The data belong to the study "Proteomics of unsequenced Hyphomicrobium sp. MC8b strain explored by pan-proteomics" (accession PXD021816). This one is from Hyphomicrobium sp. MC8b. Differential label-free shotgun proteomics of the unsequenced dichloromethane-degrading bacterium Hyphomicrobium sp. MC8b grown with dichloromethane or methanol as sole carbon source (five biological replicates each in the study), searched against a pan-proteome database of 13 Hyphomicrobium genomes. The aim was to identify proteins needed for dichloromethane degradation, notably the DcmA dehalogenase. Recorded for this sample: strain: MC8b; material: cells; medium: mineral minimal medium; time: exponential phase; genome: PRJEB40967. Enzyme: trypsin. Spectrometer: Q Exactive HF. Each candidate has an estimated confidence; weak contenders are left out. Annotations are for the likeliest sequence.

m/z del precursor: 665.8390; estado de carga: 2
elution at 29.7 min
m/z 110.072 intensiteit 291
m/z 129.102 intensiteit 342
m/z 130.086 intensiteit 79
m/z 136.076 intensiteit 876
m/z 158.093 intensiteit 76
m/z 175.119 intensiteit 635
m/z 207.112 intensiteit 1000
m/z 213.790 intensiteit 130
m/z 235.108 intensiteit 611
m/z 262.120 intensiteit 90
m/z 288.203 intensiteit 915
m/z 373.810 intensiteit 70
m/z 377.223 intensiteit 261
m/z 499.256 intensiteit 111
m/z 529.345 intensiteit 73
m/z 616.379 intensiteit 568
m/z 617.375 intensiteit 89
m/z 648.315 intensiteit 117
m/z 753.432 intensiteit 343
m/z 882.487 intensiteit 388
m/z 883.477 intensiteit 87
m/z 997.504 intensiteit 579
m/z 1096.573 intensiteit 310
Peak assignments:
175.119	y1 +R
288.203	y2 +I
529.345	y4 +QI
616.379	y5 +S
753.432	y6 +H
377.223	y6^2
882.487	y7 +E
997.504	y8 +D
499.256	y8^2
1096.573	y9 +V
235.108	b2 +AY
158.093	y1-NH3
207.112	a2
110.072	imm. H
136.076	imm. Y
Plausible peptides:
#1 AYVDEHSQIIR (confidence 99%)
Share of listed intensity explained: 88%
Bond coverage: 8 of 10
Residues whose order the peaks leave open: A1-Y2, Q8-I9